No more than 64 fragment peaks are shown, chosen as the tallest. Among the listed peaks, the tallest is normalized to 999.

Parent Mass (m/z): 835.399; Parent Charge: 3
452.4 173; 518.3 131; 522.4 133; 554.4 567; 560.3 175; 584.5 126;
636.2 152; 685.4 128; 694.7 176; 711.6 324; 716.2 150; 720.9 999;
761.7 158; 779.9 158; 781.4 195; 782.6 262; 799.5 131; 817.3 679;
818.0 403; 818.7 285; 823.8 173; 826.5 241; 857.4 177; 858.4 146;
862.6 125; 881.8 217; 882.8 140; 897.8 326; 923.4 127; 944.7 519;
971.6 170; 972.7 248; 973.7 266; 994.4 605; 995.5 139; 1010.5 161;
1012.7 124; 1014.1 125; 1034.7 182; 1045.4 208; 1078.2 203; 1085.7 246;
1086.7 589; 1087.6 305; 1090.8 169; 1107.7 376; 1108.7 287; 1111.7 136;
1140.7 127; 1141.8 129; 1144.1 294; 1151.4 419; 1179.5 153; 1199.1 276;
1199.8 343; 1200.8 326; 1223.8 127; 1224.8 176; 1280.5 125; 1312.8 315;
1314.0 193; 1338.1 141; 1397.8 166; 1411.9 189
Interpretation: GFEAIVGGEMDQYPEVAFFNVGK
Reliability: 0.90
Modified residues: none
Explained intensity: 29%
Backbone bonds with an ion: 9 of 22
From protein: ATP synthase subunit beta (atpD, A0A1M6DXH1)
Residues: 428-450
Taxon: Butyrivibrio fibrisolvens
Ions assigned:
  518.3 b5
  636.2 y11++
  711.6 y6
  782.6 y7
  881.8 y8
  882.8 y8 isotope
  897.8 b17++
  944.7 y17++
  973.7 b10-H2O
  994.4 y18++
  1010.5 y9
  1090.8 y10-NH3
  1107.7 y10
  1108.7 y10 isotope
  1151.4 b21++
  1397.8 b13

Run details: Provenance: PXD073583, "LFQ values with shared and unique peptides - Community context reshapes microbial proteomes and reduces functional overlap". Recorded for this sample: medium: YCFA medium. Proteolysis was carried out with trypsin. The technique used to fragment the peptides was CID. Low-resolution MS/MS; allow 0.5 m/z on fragment masses.